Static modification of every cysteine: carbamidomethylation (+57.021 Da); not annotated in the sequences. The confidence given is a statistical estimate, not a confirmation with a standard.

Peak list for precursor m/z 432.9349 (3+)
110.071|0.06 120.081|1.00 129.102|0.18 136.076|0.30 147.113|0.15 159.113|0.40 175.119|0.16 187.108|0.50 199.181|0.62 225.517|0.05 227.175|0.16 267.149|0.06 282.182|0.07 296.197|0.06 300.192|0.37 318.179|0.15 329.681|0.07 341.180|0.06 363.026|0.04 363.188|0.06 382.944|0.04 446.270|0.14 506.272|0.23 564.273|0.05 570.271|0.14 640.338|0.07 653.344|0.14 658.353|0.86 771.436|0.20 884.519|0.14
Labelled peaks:
* 147.11 = y(1) +K
* 318.18 = y(3) +NG
* 446.27 = y(4) +K
* 658.35 = y(6) +PD
* 329.68 = y(6)++
* 771.44 = y(7) +L
* 884.52 = y(8) +L
* 227.18 = b(2) +II
* 129.10 = y(1)-H2O
* 187.11 = y(2)-NH3
* 640.34 = y(6)-H2O
* 296.20 = b(3)-H2O
* 199.18 = a(2)
* 282.18 = int ISV-H2O
* 300.19 = int ISV
* 341.18 = int PDK
Possible sequences:
1. IISVLLPDKNGK (high)
Formula: C59H105N15O17; Calculated mass: 1295.7813 Da; Precursor error: +1.2 ppm; Explained intensity: 58%; Cleavages seen: 7 of 11; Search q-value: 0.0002; Neutral mass: 1295.783 Da

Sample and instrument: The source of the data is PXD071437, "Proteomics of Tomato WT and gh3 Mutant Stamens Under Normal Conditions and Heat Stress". Sample origin: Solanum lycopersicum. Recorded for this sample: strain: Micro-Tom; material: stamens from 10 mm floral buds. Proteolytic enzyme: trypsin. The data come from Q Exactive.